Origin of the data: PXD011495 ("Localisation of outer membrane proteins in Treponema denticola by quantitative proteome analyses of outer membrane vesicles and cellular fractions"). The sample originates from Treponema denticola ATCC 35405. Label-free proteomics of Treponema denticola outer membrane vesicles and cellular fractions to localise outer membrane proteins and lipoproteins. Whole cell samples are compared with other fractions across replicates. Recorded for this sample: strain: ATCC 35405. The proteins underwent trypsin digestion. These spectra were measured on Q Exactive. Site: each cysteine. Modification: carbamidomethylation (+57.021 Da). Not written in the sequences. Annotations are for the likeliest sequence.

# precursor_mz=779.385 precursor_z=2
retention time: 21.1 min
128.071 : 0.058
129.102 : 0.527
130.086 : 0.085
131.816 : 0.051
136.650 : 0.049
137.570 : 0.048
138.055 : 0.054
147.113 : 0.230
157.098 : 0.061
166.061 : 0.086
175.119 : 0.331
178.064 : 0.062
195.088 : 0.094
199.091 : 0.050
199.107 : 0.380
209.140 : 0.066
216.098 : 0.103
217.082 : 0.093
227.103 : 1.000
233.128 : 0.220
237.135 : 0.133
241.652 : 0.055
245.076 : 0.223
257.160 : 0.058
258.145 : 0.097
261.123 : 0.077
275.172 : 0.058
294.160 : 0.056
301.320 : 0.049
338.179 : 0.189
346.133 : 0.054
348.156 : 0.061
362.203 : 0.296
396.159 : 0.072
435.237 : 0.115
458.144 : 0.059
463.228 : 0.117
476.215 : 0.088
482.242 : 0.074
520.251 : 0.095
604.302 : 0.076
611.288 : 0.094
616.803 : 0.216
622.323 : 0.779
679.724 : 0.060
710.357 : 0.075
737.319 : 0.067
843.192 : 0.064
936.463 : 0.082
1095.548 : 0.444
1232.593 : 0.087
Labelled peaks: {"129.102": "y1-H2O", "130.086": "y1-NH3", "147.113": "y1", "195.088": "internal-HG", "199.107": "a2", "209.140": "internal-VH-CO", "216.098": "internal-SQ", "227.103": "b2", "233.128": "internal-PY-CO", "237.135": "internal-VH", "257.160": "y2-H2O", "258.145": "y2-NH3", "261.123": "internal-PY", "275.172": "y2", "348.156": "internal-PYS", "362.203": "y3", "396.159": "internal-HGSN", "435.237": "a4", "463.228": "b4", "476.215": "internal-PYSQ", "520.251": "b5", "604.302": "y5-H2O", "616.803": "y11++", "622.323": "y5", "936.463": "b9", "1095.548": "y10", "1232.593": "y11"}
Putative peptide: (+26)-AEVHGSNSKPYSQK (good)
Modifications: an acetaldehyde adduct on the N-terminus
Calculated monoisotopic mass: 1556.7583 Da
Cleavages seen: 8 of 13
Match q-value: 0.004
Protein: Large ribosomal subunit protein uL4 (rplD, P61070)
Species: Treponema denticola
Neutral mass: 1556.755 Da
Stretches of unproven order: A1-E2, S6-K9, P10-Y11